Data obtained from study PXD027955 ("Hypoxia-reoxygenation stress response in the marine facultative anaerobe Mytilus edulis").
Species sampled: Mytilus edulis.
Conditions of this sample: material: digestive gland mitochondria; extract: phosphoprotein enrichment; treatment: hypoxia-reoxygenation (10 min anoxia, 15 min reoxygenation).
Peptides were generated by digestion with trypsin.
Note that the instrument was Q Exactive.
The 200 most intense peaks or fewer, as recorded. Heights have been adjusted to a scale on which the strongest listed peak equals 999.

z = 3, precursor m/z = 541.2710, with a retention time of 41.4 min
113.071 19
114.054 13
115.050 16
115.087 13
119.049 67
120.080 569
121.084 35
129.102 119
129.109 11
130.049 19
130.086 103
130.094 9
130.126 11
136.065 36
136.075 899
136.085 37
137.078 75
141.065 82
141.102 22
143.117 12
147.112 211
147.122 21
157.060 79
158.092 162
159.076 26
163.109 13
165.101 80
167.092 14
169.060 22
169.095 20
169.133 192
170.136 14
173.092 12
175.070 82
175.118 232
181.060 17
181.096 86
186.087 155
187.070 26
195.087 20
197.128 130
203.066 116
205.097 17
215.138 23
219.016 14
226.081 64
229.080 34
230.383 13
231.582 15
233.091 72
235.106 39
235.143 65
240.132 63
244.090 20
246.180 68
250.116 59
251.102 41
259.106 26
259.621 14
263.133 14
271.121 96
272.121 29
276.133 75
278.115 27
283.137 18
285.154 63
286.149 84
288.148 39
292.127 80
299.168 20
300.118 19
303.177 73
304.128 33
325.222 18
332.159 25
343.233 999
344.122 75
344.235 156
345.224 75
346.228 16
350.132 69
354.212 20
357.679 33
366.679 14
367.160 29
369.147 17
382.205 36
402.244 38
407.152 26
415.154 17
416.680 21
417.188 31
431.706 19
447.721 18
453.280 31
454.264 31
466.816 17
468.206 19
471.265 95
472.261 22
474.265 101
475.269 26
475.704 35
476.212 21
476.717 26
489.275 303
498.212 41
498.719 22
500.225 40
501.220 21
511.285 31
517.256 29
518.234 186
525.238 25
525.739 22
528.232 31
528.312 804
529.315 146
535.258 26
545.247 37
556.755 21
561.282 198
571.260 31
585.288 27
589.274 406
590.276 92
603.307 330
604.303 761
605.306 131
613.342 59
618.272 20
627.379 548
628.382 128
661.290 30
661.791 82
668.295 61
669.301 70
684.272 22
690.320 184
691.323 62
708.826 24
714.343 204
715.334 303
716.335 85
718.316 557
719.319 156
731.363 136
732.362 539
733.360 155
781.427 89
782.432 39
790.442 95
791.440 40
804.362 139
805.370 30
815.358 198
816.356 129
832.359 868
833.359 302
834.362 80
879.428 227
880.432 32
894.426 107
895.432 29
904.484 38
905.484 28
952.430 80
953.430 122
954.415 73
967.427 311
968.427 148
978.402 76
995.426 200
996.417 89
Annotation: 129.102 is y1-H2O, 130.086 is y1-NH3, 136.065 is b2-NH3²⁺, 136.075 is Imm-Y, 137.078 is Imm-Y+i, 147.112 is y1, 158.092 is internal GQ-CO, 169.133 is internal PV-CO, 170.136 is internal PV-CO+i, 173.092 is internal TA, 186.087 is internal GQ, 197.128 is internal PV, 226.081 is internal EN-H2O, 244.090 is internal EN, 246.180 is y2, 250.116 is internal NY-CO, 259.621 is b4²⁺, 271.121 is b2-NH3, 278.115 is internal NY, 283.137 is internal GQP, 285.154 is internal VGQ, 286.149 is internal RE, 288.148 is b2, 325.222 is y3-H2O, 343.233 is y3, 344.235 is y3+i, 382.205 is internal VGQP, 407.152 is internal ENY, 416.680 is b7²⁺, 417.188 is b3, 453.280 is y4-H2O, 454.264 is y4-NH3, 498.212 is b8²⁺, 500.225 is b4-H2O, 511.285 is y5-NH3, 518.234 is b4, 528.312 is y5, 529.315 is y5+i, 561.282 is a5, 571.260 is b5-H2O, 589.274 is b5, 590.276 is b5+i, 603.307 is y11²⁺, 627.379 is y6, 628.382 is y6+i, 690.320 is a6, 691.323 is a6+i, 718.316 is b6, 719.319 is b6+i, 790.442 is y7, 791.440 is y7+i, 804.362 is a7, 805.370 is a7+i, 832.359 is b7, 833.359 is b7+i, 834.362 is b7+2i, 904.484 is y8, 905.484 is y8+i, 967.427 is a8, 968.427 is a8+i, 978.402 is b8-NH3, 995.426 is b8
Sequence: MRETAENYVGQPVK
Reliability: almost certain, 99%
Could also be: nothing close
Chemical formula: C69H112N20O23S | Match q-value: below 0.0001 | Source protein: DnaK (MEDL_37204, A0A8S3T4L3) | Species: Mytilus edulis | Precursor neutral mass: 1620.791 Da | Stretches of unproven order: M1-R2, G10-Q11